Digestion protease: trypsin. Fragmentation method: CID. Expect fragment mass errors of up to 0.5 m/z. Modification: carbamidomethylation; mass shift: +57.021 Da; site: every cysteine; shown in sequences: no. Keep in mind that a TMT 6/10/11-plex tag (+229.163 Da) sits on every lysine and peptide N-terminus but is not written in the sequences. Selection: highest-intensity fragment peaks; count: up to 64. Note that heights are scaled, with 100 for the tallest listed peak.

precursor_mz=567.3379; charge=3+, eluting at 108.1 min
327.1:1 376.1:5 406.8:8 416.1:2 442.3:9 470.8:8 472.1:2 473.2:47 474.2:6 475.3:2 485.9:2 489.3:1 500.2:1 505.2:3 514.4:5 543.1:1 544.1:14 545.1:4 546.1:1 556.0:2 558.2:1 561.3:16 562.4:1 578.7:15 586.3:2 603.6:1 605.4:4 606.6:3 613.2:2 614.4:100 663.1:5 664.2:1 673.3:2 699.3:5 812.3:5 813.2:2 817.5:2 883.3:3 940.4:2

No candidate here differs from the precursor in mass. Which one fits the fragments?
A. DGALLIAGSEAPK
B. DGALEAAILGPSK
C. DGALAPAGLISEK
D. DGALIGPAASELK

A, sequence DGALLIAGSEAPK.

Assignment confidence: near certain, 99%
Peak annotations: 376.1 = y1; 406.8 = b6²⁺; 442.3 = b7²⁺; 470.8 = b8²⁺; 473.2 = y2; 474.2 = y2 M+1; 505.2 = b9-H2O²⁺; 544.1 = y3; 545.1 = y3 M+1; 561.3 = precursor-H2O³⁺; 578.7 = b10²⁺; 614.4 = y10²⁺ or b11²⁺; 699.3 = b5; 812.3 = b6; 813.2 = b6 M+1; 883.3 = b7; 940.4 = b8